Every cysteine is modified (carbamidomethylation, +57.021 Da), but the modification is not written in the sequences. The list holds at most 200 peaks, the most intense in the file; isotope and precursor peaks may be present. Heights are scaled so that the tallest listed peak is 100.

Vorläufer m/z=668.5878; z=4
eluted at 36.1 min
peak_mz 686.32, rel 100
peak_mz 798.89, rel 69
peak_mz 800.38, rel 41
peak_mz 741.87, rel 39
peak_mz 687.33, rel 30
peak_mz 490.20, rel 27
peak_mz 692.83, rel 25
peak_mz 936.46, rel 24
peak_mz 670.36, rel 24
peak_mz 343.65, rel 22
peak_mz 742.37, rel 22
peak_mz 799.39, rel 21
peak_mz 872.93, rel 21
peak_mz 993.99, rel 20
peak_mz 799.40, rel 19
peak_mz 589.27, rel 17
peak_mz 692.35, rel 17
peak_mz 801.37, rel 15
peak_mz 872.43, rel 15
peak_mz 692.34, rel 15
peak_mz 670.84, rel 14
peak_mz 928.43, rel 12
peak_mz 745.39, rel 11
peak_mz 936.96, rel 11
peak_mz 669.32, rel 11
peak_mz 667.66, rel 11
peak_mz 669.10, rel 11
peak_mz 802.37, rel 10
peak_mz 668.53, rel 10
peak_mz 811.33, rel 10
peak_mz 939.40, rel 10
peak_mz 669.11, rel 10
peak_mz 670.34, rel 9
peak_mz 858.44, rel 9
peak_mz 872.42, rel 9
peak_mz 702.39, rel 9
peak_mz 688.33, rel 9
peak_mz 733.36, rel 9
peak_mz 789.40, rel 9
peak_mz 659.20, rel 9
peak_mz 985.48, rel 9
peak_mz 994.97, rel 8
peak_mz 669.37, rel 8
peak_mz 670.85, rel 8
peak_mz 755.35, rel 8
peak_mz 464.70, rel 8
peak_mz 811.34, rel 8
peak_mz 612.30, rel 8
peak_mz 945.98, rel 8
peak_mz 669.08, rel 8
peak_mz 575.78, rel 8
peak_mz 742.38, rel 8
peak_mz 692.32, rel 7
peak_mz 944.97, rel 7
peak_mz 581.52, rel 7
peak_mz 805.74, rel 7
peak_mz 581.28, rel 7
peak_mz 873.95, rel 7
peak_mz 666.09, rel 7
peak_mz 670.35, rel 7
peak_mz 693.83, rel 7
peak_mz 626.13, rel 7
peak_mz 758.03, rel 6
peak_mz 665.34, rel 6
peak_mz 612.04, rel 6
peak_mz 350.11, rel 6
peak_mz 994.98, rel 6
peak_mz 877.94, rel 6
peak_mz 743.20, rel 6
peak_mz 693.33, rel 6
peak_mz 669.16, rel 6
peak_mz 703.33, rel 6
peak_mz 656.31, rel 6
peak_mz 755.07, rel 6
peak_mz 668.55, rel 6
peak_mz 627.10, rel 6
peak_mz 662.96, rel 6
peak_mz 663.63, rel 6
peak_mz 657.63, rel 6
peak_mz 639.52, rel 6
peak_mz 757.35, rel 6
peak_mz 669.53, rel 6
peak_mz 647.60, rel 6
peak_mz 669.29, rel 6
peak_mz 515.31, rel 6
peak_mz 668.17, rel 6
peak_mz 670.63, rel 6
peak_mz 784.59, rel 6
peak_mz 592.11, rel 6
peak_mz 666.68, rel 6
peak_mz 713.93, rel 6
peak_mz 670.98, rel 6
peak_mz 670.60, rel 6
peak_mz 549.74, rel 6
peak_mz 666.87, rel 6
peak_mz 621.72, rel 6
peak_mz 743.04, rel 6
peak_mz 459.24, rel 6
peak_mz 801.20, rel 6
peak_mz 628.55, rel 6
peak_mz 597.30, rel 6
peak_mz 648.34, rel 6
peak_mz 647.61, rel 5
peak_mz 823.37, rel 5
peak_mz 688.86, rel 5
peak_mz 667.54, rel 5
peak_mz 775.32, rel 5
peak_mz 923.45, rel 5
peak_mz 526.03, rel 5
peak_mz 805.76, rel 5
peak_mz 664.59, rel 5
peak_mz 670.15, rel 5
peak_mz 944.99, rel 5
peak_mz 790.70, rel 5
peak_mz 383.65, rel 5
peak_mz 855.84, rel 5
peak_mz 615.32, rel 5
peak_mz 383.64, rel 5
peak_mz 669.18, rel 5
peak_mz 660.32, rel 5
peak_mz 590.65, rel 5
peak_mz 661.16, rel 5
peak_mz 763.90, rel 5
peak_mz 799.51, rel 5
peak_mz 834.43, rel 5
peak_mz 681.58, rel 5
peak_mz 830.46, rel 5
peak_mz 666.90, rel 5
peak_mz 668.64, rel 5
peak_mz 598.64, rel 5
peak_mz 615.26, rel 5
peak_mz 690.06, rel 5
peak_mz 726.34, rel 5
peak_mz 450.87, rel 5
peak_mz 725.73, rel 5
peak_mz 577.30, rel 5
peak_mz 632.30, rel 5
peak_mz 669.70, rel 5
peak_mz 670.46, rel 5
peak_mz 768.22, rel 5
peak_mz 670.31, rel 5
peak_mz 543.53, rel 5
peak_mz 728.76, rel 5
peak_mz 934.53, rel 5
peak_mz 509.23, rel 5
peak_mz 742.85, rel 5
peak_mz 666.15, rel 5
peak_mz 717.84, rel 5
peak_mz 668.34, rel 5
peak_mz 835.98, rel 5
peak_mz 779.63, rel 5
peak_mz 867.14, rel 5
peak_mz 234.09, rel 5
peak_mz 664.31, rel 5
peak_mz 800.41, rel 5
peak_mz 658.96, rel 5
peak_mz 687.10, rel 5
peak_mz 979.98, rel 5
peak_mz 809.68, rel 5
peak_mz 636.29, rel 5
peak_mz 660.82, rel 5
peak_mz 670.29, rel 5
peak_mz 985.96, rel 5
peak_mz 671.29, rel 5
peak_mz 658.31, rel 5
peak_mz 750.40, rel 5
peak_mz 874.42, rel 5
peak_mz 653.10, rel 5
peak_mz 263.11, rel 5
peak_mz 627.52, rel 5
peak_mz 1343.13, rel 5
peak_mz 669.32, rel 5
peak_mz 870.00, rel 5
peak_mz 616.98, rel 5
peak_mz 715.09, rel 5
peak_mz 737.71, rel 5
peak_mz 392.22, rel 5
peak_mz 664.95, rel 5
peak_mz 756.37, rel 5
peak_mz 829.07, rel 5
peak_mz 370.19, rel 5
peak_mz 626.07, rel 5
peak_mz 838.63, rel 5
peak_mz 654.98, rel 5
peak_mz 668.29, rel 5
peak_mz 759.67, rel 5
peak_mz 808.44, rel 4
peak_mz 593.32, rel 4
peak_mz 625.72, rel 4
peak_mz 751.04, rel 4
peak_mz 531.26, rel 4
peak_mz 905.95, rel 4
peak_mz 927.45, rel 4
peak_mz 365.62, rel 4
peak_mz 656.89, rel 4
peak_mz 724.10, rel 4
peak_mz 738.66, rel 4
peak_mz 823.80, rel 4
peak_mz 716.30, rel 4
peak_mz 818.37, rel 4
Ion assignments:
* 343.65 = y_6++
* 464.70 = y_8++
* 490.20 = y_4
* 589.27 = y_5
* 686.32 = y_6
* 692.83 = b_12++
* 733.36 = b_13-NH3++ or b_13-H2O++
* 741.87 = b_13++
* 798.89 = b_14++
* 800.38 = y_7
* 872.93 = b_15++
* 928.43 = y_8
* 936.46 = b_16++
* 993.99 = b_17++
Match: DAVTRRSLSYAYVNFQNPVDAER - highly likely, 90%
Calculated mass: 2670.3150 Da
Mass error: +2.6 ppm
Matched intensity: 26%
Bond coverage: 8 of 22
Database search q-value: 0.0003
Protein match: Polyadenylate-binding protein (PABP1A, A0AA51UB21)
Protein positions: 45-67

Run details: Source species: Euglena gracilis. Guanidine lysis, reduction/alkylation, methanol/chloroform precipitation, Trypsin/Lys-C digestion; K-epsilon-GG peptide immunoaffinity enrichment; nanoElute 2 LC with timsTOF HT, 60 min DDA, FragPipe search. The sample: strain: NIES-48; material: cells; treatment: aerobic; medium: nitrogen-free modified Cramer-Myers medium pH 3.5; extract: K-epsilon-GG ubiquitin remnant peptide enrichment; method: timsTOF HT, 60 min gradient, DDA. enzyme=trypsin. MS2 resolution: low (0.5 m/z tolerance).